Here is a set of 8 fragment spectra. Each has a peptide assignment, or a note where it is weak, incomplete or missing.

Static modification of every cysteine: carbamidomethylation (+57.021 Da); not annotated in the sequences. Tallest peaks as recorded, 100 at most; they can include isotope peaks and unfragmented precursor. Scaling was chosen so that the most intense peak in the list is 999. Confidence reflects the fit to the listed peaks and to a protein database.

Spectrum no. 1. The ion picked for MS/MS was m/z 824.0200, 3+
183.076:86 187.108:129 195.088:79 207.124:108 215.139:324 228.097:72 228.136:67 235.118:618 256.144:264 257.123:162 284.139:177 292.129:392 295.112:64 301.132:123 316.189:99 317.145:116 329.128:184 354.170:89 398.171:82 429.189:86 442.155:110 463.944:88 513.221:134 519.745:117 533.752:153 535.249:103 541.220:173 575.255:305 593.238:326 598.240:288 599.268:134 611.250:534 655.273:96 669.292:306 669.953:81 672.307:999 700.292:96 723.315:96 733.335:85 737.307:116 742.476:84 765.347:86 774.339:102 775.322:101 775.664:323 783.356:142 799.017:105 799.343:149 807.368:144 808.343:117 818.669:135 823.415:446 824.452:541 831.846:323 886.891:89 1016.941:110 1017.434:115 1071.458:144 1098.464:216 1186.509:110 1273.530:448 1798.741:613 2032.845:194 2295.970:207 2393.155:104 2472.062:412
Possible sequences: not identified

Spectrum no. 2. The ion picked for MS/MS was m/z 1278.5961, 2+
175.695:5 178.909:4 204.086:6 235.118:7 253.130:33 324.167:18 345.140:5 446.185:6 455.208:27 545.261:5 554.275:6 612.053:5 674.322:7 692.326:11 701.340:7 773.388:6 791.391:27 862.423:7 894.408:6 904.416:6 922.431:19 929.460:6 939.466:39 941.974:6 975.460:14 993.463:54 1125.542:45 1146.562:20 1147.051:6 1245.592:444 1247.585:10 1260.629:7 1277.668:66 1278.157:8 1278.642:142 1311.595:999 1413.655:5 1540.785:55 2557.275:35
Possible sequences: not identified

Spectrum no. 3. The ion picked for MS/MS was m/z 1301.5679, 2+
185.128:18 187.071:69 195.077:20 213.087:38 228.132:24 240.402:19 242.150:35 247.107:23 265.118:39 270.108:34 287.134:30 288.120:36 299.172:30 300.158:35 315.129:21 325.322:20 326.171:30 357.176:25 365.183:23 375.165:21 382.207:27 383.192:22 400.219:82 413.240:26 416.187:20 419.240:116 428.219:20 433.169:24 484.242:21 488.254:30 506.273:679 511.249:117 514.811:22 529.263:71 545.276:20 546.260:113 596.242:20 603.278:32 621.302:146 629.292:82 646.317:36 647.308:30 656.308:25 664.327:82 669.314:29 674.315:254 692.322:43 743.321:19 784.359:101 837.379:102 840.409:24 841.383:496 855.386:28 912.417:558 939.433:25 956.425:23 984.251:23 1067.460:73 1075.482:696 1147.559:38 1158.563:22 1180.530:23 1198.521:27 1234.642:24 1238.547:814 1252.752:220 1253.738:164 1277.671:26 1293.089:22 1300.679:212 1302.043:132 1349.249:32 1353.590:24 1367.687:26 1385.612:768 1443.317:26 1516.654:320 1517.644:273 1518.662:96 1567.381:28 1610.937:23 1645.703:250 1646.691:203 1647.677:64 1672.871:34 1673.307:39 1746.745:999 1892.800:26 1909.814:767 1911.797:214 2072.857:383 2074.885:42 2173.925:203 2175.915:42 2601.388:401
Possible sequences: unknown

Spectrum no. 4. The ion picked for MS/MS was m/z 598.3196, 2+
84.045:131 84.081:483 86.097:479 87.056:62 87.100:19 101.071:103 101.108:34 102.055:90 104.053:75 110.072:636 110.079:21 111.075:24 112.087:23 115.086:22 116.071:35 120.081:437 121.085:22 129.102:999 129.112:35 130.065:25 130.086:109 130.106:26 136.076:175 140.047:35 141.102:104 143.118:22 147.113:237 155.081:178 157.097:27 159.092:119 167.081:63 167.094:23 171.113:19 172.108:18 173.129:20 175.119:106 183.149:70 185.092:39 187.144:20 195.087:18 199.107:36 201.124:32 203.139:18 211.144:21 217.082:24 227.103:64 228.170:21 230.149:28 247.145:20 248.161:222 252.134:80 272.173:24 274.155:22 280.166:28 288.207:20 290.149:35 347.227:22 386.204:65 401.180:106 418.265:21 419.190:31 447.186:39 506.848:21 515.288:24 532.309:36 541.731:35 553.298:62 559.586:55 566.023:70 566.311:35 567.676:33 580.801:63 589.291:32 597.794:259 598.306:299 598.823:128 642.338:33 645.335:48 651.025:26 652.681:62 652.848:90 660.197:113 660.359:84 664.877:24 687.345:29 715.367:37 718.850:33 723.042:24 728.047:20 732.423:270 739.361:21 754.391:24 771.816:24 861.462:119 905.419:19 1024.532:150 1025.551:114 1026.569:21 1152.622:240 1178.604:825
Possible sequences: no peptide assigned

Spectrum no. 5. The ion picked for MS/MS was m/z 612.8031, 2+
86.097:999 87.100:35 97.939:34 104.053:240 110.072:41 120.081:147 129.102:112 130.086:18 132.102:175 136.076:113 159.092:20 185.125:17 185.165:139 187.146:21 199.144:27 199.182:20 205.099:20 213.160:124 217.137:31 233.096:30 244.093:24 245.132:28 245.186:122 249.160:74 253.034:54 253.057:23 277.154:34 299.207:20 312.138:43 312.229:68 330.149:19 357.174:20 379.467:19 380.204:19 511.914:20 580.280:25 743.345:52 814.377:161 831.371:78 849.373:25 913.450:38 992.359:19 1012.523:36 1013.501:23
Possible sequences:
1) YLENPMTMLL, 60%
Ions assigned: 86.10 = immonium L/I | 87.10 = immonium L/I+i | 104.05 = immonium M | 132.10 = y1 | 136.08 = immonium Y | 205.10 = MT-28 internal | 217.14 = ML-28 internal | 233.10 = MT internal | 244.09 = EN internal | 245.13 = ML internal | 245.19 = y2 | 249.16 = a2 | 277.15 = b2 | 312.14 = PMT-18 internal | 330.15 = PMT internal | 357.17 = LEN internal | 831.37 = b7-18 | 849.37 = b7

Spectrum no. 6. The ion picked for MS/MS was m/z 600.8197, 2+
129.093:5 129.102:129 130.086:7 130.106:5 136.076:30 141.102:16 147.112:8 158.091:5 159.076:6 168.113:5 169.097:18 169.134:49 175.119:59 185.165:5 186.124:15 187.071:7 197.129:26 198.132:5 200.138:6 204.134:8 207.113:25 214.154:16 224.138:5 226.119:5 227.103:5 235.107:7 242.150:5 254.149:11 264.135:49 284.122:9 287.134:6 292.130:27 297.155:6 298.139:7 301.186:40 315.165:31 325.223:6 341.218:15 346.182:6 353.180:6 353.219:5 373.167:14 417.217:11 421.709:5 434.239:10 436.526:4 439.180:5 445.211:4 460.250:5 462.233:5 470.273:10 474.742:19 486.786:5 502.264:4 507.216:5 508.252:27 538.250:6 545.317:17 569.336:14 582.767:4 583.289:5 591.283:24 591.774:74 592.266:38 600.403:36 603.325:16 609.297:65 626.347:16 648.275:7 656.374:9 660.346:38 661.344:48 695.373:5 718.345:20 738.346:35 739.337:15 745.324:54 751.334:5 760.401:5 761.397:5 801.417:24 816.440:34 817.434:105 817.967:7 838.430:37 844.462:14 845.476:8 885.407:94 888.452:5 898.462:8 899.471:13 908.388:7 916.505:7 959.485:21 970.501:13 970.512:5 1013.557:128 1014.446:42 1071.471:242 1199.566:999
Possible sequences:
1) QIAGLDTQQAR, 70%
Ions assigned: 158.09 = y1-17 | 175.12 = y1 | 214.15 = a2 | 224.14 = b2-18 | 242.15 = b2 | 353.18 = b4-17 | 502.26 = y4 | 603.33 = y5 | 718.35 = y6 | 888.45 = y8 | 959.49 = y9

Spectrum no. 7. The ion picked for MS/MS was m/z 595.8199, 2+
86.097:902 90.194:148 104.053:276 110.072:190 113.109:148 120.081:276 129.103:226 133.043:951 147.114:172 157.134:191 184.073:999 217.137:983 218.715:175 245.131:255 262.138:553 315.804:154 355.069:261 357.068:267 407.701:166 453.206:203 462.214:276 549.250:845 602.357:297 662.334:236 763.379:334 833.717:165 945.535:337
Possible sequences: no peptide assigned

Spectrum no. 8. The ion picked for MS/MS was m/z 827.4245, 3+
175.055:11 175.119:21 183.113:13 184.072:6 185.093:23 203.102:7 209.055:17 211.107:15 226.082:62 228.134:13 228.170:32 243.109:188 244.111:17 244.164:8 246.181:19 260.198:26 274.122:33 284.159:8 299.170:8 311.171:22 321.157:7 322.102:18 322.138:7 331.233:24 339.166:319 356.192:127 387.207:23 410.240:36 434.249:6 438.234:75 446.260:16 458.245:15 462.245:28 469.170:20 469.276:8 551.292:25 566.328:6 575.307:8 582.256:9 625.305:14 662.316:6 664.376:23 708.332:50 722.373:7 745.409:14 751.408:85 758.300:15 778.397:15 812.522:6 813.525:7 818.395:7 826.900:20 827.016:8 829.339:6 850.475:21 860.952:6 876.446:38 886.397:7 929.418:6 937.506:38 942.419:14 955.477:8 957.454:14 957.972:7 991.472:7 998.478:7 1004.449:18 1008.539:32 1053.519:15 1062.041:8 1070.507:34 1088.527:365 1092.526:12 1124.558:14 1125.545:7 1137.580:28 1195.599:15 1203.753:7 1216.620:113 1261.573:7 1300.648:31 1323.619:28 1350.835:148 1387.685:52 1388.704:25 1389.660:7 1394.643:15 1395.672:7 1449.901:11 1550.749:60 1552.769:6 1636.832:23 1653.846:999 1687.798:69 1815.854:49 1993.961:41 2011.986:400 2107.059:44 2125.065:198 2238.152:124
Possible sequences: none found

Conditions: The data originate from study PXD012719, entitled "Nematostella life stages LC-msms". Sample: Nematostella vectensis. Enzyme: trypsin. Analysis was carried out on Q Exactive. Where isotope peaks gave a fragment's charge, it was converted to its singly charged m/z.